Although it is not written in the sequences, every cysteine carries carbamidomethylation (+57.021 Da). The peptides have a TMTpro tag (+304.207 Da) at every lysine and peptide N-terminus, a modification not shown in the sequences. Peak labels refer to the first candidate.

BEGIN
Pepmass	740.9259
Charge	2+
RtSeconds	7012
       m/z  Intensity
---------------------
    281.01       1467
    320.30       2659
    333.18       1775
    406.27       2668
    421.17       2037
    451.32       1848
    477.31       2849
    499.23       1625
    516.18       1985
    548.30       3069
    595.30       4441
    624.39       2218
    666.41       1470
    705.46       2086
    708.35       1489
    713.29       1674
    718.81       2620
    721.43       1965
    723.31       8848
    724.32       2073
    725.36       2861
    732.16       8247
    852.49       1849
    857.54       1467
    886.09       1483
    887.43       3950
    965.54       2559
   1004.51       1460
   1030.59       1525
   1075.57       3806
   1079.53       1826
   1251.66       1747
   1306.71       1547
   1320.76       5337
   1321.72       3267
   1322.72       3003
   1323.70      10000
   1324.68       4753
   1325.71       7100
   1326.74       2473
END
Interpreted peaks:
prec-H2O++	732.16
y9	1075.57
y6-NH3	725.36
b2	477.31
b1	406.27
b6	965.54
b3	624.39
y4	516.18
b4-H2O	721.43
b5	852.49
b7	1079.53
y4-NH3	499.23
b9	1306.71
y7	857.54
y8	1004.51
Ranked matches:
1. TAFDLLNLNR (secure, 99%)
Modified residues: only the fixed ones
Formula: C60[13C]7H110N16[15N]2O19
Calculated mass: 1479.8370 Da
Explained intensity: 32%
Backbone bonds with an ion: 7 of 9
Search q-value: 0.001
Protein match: Integrator complex subunit 6 (INTS6, Q9UL03)
Position in protein: 94-103
Species: Homo sapiens
Observed mass: 1479.837 Da

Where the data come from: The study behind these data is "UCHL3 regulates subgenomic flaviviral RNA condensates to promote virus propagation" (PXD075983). Origin (species): Homo sapiens. Sample details: strain: HEK293; material: streptavidin pulldown of cell lysate; extract: biotinylated proteins (BASU proximity labelling, streptavidin enrichment); mixed conditions: ZIKV sfRNA-BoxB or control RNA motif, Zika virus or mock infection. Digest: trypsin. Mass spectrometer: Q Exactive HF. Fragmentation method: CID. Low-resolution MS/MS; allow 0.5 m/z on fragment masses.